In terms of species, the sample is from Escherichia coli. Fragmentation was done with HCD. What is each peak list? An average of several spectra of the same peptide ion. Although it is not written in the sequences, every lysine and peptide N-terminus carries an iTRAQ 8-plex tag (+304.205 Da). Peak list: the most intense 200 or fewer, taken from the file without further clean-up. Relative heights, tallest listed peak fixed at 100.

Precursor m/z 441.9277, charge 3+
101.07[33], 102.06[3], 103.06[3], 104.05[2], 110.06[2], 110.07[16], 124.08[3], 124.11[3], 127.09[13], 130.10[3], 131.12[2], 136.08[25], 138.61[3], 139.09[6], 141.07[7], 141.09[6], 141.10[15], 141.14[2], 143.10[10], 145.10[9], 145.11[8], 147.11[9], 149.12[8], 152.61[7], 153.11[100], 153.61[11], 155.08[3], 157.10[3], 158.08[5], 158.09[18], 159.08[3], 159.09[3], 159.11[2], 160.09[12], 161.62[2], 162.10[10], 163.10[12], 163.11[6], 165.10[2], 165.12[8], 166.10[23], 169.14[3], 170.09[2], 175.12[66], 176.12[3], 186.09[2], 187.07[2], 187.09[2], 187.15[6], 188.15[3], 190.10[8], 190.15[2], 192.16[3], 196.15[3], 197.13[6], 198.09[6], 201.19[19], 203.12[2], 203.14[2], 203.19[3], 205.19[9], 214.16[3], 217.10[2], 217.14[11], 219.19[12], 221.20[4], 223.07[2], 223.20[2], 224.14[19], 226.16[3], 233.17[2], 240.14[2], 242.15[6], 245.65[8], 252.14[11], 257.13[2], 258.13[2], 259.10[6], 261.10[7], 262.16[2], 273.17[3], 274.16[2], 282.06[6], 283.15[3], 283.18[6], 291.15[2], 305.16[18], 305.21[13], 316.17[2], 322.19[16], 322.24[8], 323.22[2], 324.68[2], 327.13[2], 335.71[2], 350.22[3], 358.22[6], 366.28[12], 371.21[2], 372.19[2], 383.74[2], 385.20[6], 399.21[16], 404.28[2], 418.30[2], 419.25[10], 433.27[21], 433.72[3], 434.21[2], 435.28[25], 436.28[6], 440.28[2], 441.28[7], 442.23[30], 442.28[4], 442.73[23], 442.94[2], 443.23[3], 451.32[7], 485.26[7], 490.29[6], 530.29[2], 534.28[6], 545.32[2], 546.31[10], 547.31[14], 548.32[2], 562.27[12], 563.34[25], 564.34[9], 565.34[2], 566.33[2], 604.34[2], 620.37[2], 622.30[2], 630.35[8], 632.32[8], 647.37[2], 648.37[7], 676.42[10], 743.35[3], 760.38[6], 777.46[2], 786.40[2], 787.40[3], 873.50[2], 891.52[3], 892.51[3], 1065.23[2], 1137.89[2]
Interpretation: QGGTLQLFR, 0.99
PTMs: only the fixed ones
Chemical formula: C52[13C]7H98N17[15N]O16
Matched intensity: 29%
Residues whose order the peaks leave open: none
Matched peaks: 175.12: y1 | 101.07: immonium Q | 563.34: y4 | 435.28: y3 | 433.27: b1 | 305.16: y2-NH3 | 158.09: y1-NH3 | 322.19: y2 | 547.31: b3 | 305.21: tag ion | 676.42: y5 | 546.31: y4-NH3 | 564.34: y4 isotope | 630.35: b4-H2O | 648.37: b4 | 490.29: b2 | 436.28: y3 isotope | 891.52: y8 | 892.51: y8 isotope | 176.12: y1 isotope | 548.32: b3 isotope | 620.37: a4 | 530.29: b3-NH3 | 873.50: y8-H2O | 545.32: y4-H2O | 777.46: y6 | 565.34: y4 2nd isotope